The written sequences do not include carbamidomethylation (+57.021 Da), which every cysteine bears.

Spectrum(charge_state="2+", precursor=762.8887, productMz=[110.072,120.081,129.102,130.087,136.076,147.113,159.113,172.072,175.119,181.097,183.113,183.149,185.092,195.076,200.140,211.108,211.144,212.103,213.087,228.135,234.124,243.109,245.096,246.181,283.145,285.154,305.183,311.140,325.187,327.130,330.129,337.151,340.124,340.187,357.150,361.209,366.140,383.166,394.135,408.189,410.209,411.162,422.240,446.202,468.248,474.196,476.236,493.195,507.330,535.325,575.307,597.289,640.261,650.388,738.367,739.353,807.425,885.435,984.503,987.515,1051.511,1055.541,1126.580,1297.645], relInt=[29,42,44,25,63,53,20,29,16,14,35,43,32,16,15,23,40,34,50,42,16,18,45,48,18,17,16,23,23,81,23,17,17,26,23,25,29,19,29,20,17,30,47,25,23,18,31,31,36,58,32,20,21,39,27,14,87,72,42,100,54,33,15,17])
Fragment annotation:
mz,ion
120.081,imm(F)
129.102,y1-18
130.087,y1-17
136.076,imm(Y)
147.113,y1
200.140,a2
211.108,b2-17
228.135,b2
243.109,internal-GNA
246.181,y2
285.154,b3
330.129,internal-VDD
357.150,internal-NGNA
361.209,y3
410.209,internal-VFY
476.236,y4
493.195,internal-YVDD
575.307,y5
738.367,y6
885.435,y7
984.503,y8
1055.541,y9
1126.580,y10
1297.645,y12
First choice: INGNAAVFYVDDVK
Conf.: 0.99
Modified residues: none
Intensity explained: 37%
Cleavages seen: 12 of 13
From protein: Nuclear RNA export factor 1 (LOC118267405, A0A2H1V3Z6)
Residues: 138-151
Taxon: Spodoptera frugiperda
Observed mass: 1523.763 Da
Order not fixed by the main ion series: I1-N2

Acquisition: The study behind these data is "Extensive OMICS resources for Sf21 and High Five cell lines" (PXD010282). Organisms in this study: Spodoptera frugiperda and Trichoplusia ni. Digest: trypsin. The software merged each recognised isotope cluster into one peak at charge 1.